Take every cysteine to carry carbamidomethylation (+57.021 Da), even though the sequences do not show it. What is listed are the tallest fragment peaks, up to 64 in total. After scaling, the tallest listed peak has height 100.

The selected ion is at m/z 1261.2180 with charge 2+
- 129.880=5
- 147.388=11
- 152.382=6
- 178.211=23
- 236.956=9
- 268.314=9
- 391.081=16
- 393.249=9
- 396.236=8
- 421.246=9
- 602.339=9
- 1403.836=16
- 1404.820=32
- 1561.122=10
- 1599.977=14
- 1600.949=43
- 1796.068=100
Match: EPIVESAPVPVPEPVAVPILDVVR 0.60; something unlisted 0.40
Explained peaks:
393.249  int. PVPV
421.246  b4-H2O
1403.836  y13
1599.977  y15
1796.068  y17

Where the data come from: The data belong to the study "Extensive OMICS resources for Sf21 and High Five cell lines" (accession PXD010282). The study's record names Spodoptera frugiperda and Trichoplusia ni. For digestion, trypsin was used. Charge deconvolution was applied to those fragments whose charge was readable.